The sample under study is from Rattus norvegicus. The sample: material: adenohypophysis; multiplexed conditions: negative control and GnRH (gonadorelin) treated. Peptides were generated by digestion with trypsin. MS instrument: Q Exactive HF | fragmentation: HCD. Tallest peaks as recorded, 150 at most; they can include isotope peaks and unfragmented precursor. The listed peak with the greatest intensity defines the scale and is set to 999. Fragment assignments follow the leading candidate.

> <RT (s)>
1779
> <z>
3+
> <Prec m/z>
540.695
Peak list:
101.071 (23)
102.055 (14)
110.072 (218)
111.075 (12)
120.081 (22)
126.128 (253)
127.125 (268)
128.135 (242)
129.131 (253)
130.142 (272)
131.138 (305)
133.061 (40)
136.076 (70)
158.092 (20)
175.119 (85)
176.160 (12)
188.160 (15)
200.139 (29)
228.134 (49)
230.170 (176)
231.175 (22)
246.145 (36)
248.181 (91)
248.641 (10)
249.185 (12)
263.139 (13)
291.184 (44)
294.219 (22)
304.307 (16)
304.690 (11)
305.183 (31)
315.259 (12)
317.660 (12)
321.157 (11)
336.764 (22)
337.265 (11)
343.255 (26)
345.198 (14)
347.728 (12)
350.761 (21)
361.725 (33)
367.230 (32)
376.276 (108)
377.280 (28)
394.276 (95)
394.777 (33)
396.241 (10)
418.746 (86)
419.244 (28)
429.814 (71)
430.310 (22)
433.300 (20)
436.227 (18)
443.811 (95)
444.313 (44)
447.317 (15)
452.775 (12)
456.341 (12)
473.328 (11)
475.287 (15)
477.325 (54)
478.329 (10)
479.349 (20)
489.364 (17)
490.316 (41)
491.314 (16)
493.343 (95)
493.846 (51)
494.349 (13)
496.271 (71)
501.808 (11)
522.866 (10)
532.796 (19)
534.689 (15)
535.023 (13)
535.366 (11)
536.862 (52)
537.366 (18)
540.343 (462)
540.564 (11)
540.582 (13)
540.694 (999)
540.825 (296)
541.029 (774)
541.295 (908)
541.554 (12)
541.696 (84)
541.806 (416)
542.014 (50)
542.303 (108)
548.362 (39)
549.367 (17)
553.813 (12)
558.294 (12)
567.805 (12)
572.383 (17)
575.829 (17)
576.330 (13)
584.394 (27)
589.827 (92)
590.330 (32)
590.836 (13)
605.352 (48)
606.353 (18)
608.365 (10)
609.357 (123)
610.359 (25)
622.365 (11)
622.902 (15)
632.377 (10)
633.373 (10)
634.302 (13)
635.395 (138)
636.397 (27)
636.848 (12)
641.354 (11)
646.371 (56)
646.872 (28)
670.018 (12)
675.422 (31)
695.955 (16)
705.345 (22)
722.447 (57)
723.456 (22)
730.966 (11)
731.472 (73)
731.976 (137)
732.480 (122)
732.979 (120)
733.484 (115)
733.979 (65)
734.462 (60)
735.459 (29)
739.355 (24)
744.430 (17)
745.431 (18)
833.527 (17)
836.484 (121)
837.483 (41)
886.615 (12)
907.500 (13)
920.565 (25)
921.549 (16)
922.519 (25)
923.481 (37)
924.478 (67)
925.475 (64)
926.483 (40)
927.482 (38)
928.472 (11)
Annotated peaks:
tag reporter: 126.128
tag reporter: 127.125
tag reporter: 128.135
tag reporter: 129.131
tag reporter: 130.142
tag reporter: 131.138
tag ion: 230.170
tag ion iso1: 231.175
b1++: 294.219
b2++: 350.761
y1: 376.276
y1 iso1: 377.280
b3++: 394.276
b3++ iso1: 394.777
b4++: 443.811
b4++ iso1: 444.313
y2: 477.325
y2 iso1: 478.329
b5++: 493.343
b5++ iso1: 493.846
b5++ iso2: 494.349
p-H2O+++: 534.689
p-H2O+++ iso1: 535.023
b6++: 536.862
b6++ iso1: 537.366
p+++: 540.694
p+++ iso1: 541.029
y3: 548.362
y3 iso1: 549.367
b7++: 572.383
b8++: 622.902
y4: 635.395
y4 iso1: 636.397
y5: 734.462
y5 iso1: 735.459
y6: 833.527
b4: 886.615
y7: 920.565
Sequences that fit: {"(tmt)-K(tmt)ISVVSATK(tmt)": "99%"}
Molecular formula: C65[13C]12H137N14[15N]3O19
Theoretical neutral mass: 1619.0590 Da
Explained intensity: 44%
Cleavages seen: 8 of 8
From protein: Apoptotic chromatin condensation inducer in the nucleus (Acin1, E9PST5)
Position in protein: 824-832
Taxon: Rattus norvegicus
Neutral mass: 1619.063 Da
Residues the ladder does not order: none